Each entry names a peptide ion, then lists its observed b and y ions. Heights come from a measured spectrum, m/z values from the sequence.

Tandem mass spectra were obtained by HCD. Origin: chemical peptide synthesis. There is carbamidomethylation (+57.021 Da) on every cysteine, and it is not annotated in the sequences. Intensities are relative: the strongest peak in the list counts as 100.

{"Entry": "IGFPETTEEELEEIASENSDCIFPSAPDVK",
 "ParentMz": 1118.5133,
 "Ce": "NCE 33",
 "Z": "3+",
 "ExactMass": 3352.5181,
 "mz": [713.3828, 458.2609, 860.4512, 246.1812, 1133.4998, 1504.6689, 529.2980, 1246.5837, 1375.6263, 616.3301, 973.5353, 147.1128, 1248.5929, 544.2766, 1335.6249, 1449.6678, 1665.7424, 1004.4571, 645.3243, 361.2082, 746.3719, 875.4146, 1617.7531, 318.1812, 357.1951, 1736.7795, 1688.7902, 430.7292, 171.1128],
 "height": [100, 74, 36, 25, 18, 15, 12, 11, 9, 7, 7, 7, 7, 6, 5, 5, 4, 4, 4, 3, 3, 3, 3, 3, 3, 3, 3, 2, 1],
 "annotation": ["y7", "y4", "y8", "y2", "b10", "b13", "y5", "b11", "b12", "y6", "y9", "y1", "y11", "b5", "y12", "y13", "y15", "b9", "b6", "y3", "b7", "b8", "b14", "b3", "y7++", "y16", "b15", "y8++", "b2"]}

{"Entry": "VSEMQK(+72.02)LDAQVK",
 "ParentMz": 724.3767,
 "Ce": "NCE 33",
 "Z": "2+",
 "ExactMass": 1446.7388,
 "mz": [673.3879, 873.5040, 560.3038, 445.2769, 147.1128, 1001.5626, 1132.6030, 316.1503, 246.1812, 187.1077, 1261.6456, 1348.6777, 374.2398, 888.4495, 566.8052, 575.2494, 447.1908, 775.3655, 501.2849],
 "height": [100, 96, 82, 64, 60, 57, 54, 51, 27, 24, 23, 22, 15, 15, 15, 11, 8, 7, 6],
 "annotation": ["y6", "y7", "y5", "y4", "y1", "y8", "y9", "b3", "y2", "b2", "y10", "y11", "y3", "b7", "y9++", "b5", "b4", "b6", "y8++"]}

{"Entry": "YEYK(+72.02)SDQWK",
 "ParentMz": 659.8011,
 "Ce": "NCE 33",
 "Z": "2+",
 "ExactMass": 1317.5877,
 "mz": [1026.4891, 663.3097, 293.1132, 863.4258, 147.1128, 333.1921, 1155.5317, 461.2507, 576.2776, 513.7482, 432.2165],
 "height": [100, 98, 73, 60, 31, 28, 25, 18, 18, 18, 9],
 "annotation": ["y7", "y5", "b2", "y6", "y1", "y2", "y8", "y3", "y4", "y7++", "y6++"]}

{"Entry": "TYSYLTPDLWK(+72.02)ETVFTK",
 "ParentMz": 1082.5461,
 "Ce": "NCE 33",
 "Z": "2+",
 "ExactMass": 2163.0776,
 "mz": [265.1183, 352.1503, 825.4429, 1435.7467, 147.1128, 395.2289, 595.3450, 494.2973, 924.5037, 724.3876, 1110.5830, 248.1605, 1338.6940, 1536.7944, 1440.7046],
 "height": [100, 78, 73, 72, 53, 50, 36, 34, 26, 26, 23, 21, 20, 19, 18],
 "annotation": ["b2", "b3", "y13++", "y11", "y1", "y3", "y5", "y4", "y7", "y6", "y8", "y2", "y10", "y12", "b11"]}

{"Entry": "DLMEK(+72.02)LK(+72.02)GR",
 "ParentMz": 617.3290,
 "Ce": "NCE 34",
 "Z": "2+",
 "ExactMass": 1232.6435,
 "mz": [874.4993, 745.4567, 229.1183, 1005.5397, 545.3406, 432.2565, 232.1404, 175.1190, 360.1588, 489.2014, 503.2735, 373.2320, 689.3174],
 "height": [100, 88, 83, 79, 77, 56, 53, 32, 9, 6, 6, 5, 5],
 "annotation": ["y6", "y5", "b2", "y7", "y4", "y3", "y2", "y1", "b3", "b4", "y7++", "y5++", "b5"]}

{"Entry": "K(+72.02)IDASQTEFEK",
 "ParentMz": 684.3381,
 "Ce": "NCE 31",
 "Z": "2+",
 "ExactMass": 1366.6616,
 "mz": [1054.4688, 429.2344, 314.2074, 868.4047, 939.4418, 1167.5529, 423.2238, 147.1128, 552.2664, 653.3141, 276.1554, 781.3727, 500.2715, 470.2245, 715.3621, 945.4524, 391.1900, 408.7085, 473.2298, 584.2800, 587.3035, 611.2853, 1092.5208, 1221.5634],
 "height": [100, 23, 22, 19, 19, 17, 15, 11, 9, 9, 8, 6, 5, 2, 1, 1, 1, 1, 1, 1, 1, 1, 1, 1],
 "annotation": ["y9", "b3", "b2", "y7", "y8", "y10", "y3", "y1", "y4", "y5", "y2", "y6", "b4", "y8++", "b6", "b8", "y6++", "b7++", "b8++", "y10++", "b5", "b10++", "b9", "b10"]}

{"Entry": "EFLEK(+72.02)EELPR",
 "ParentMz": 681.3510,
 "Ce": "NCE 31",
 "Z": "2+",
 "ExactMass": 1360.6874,
 "mz": [272.1717, 843.4570, 972.4996, 643.3409, 385.2558, 175.1190, 277.1183, 1085.5837, 514.2984, 422.2322, 543.2955, 390.2024, 977.4462, 519.2449, 719.3610, 486.7535, 848.4036, 1232.6521, 360.1841],
 "height": [100, 80, 76, 75, 59, 58, 53, 45, 33, 9, 7, 7, 5, 4, 4, 3, 3, 2, 1],
 "annotation": ["y2", "y6", "y7", "y5", "y3", "y1", "b2", "y8", "y4", "y6++", "y8++", "b3", "b7", "b4", "b5", "y7++", "b6", "y9", "b5++"]}

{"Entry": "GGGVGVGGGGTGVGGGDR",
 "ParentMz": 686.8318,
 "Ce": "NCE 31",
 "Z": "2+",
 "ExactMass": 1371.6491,
 "mz": [946.4337, 172.0717, 1102.5236, 328.1616, 461.2103, 889.4122, 832.3907, 175.1190, 271.1401, 1045.5021, 598.2944, 427.2299, 617.3002, 718.3478, 775.3693, 347.1674, 115.0502, 404.1888, 551.7654, 523.2547, 1083.5178, 601.2996, 290.1459, 484.2514, 1201.5920, 1026.4963, 473.7205, 658.3211],
 "height": [100, 34, 23, 18, 17, 16, 12, 12, 10, 8, 7, 6, 5, 4, 4, 3, 2, 2, 2, 2, 1, 1, 1, 1, 1, 1, 1, 1],
 "annotation": ["y12", "b3", "y14", "b5", "y5", "y11", "y10", "y1", "b4", "y13", "b9", "b6", "y7", "y8", "y9", "y3", "b2", "y4", "y14++", "y13++", "b16", "y15++", "y2", "b7", "y15", "b15", "y12++", "y17++"]}

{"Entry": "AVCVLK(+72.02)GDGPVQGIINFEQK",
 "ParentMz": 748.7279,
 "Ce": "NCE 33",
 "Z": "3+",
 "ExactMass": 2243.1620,
 "mz": [948.5149, 778.4094, 665.3253, 1076.5735, 551.2824, 800.4335, 275.1714, 171.1128, 891.4935, 404.2140, 430.2119, 147.1128, 1087.0697, 1175.6418, 1501.7645, 486.7446, 972.4819, 331.1435, 1272.6947, 1329.7162, 636.8510, 1444.7430, 1353.6831, 751.3859, 389.7083],
 "height": [100, 70, 55, 31, 26, 23, 20, 15, 14, 13, 12, 9, 7, 6, 5, 5, 5, 4, 4, 4, 3, 2, 2, 2, 2],
 "annotation": ["y8", "y6", "y5", "y9", "y4", "b7", "y2", "b2", "y7", "y3", "b4", "y1", "y19++", "y10", "y14", "b9++", "b9", "b3", "y11", "y12", "y11++", "y13", "b13", "y14++", "y6++"]}

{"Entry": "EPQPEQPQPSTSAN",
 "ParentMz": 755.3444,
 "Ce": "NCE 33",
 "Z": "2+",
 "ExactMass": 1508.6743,
 "mz": [355.1612, 934.4265, 709.3151, 133.0608, 576.2624, 204.0979, 227.1026, 801.3737, 452.2140, 291.1299, 806.3679, 392.1776, 1118.5112, 479.2096, 1306.5909, 1219.5590],
 "height": [100, 58, 47, 46, 46, 24, 17, 9, 9, 8, 4, 4, 2, 2, 2, 1],
 "annotation": ["b3", "b8", "b6", "y1", "y6", "y2", "b2", "y8", "b4", "y3", "b7", "y4", "b10", "y5", "b12", "b11"]}